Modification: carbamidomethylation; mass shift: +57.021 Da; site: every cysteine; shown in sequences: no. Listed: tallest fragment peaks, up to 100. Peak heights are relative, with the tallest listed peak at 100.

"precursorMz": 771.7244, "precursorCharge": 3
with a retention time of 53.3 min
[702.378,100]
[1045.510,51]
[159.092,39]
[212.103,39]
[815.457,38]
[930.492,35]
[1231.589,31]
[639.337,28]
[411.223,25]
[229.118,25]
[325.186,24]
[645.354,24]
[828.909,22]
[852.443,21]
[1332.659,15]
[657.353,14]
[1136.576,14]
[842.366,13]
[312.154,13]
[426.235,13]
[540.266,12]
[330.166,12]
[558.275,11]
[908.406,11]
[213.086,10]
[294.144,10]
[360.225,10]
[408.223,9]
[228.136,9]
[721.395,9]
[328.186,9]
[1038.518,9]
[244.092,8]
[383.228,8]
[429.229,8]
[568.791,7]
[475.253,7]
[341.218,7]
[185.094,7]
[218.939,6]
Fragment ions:
360.225,y3 +NVK
475.253,y4 +D
645.354,y6 +GL
702.378,y7 +G
815.457,y8 +I
930.492,y9 +D
1045.510,y10 +D
1231.589,y11 +W
1332.659,y12 +T
828.909,y15²⁺ +PNI
330.166,b3 +ETV
429.229,b4 +V
558.275,b5 +E
657.353,b6 +V
213.086,b2-H2O
312.154,b3-H2O
411.223,b4-H2O
540.266,b5-H2O
639.337,b6-H2O
212.103,internal-PN
228.136,internal-NI
229.118,internal-VE
325.186,internal-PNI
328.186,internal-VVE
341.218,internal-IGGL
426.235,internal-PNIT
159.092,immonium W
Proposed sequence: ETVVEVPNITWDDIGGLDNVK
Chance of being right: 99%
Elemental formula: C102H161N25O36; Error: -1.0 ppm; Bond coverage: 13 of 20; Residues the ladder does not order: E1-V3, P7-I9, G16-L17, N19-K21

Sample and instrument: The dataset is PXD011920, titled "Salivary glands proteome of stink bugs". Experimental condition: material: salivary glands (mature females); extract: soluble protein, trypsin digest. The proteins underwent trypsin digestion. The data come from Q Exactive Plus.